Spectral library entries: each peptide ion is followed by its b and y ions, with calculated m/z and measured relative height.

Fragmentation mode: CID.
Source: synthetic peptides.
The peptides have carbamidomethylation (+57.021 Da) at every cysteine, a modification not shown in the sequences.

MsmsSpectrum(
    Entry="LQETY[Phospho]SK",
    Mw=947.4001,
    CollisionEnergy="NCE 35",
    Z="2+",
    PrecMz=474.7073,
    peakList={707.265: (1000, "y5"), 242.150: (580, "b2"), 578.222: (290, "y4"), 418.165: (210, "y6 2+"), 371.193: (150, "b3"), 147.113: (40, "y1"), 802.302: (40, "b6"), 835.323: (40, "y6"), 234.145: (30, "y2"), 354.136: (20, "y5 2+"), 715.270: (20, "b5")}
)

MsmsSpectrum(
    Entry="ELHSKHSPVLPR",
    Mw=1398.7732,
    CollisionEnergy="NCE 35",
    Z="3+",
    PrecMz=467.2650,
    peakList={581.377: (1000, "y5"), 291.192: (917, "y5 2+"), 380.193: (583, "b3"), 334.708: (417, "y6 2+"), 579.331: (417, "y10 2+"), 410.209: (333, "b7 2+"), 510.801: (333, "y9 2+"), 385.256: (250, "y3"), 403.238: (250, "y7 2+"), 595.320: (250, "b5"), 484.324: (167, "y4"), 668.409: (167, "y6"), 819.411: (167, "b7")}
)

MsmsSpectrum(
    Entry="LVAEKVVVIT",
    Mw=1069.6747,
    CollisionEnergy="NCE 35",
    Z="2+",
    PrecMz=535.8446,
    peakList={476.315: (1000, "b9 2+"), 838.540: (610, "b8"), 858.529: (540, "y8"), 739.471: (330, "b7"), 951.624: (300, "b9"), 213.160: (240, "b2"), 233.150: (180, "y2"), 419.773: (140, "b8 2+"), 332.218: (90, "y3"), 413.239: (80, "b4"), 479.303: (60, "y9 2+"), 640.403: (50, "b6"), 431.286: (40, "y4"), 787.492: (40, "y7"), 658.450: (30, "y6"), 284.197: (20, "b3"), 429.768: (20, "y8 2+")}
)

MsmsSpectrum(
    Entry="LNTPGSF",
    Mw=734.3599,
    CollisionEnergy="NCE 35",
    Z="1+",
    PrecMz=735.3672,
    peakList={407.193: (1000, "y4"), 508.240: (320, "y5"), 570.288: (60, "b6"), 253.118: (40, "y2"), 483.256: (10, "b5"), 622.283: (10, "y6")}
)

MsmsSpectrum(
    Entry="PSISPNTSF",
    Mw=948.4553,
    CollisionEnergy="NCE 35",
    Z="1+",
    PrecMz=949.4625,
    peakList={565.262: (1000, "y5"), 784.384: (60, "b8"), 697.352: (40, "b7"), 596.304: (20, "b6"), 765.378: (10, "y7")}
)

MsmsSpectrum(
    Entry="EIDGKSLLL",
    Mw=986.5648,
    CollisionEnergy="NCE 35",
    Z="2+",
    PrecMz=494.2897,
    peakList={745.445: (1000, "y7"), 245.186: (607, "y2"), 856.477: (393, "b8"), 630.419: (357, "y6"), 373.226: (322, "y7 2+"), 428.742: (286, "b8 2+"), 445.302: (250, "y4"), 243.134: (214, "b2"), 743.393: (107, "b7"), 358.270: (71, "y3"), 573.397: (71, "y5")}
)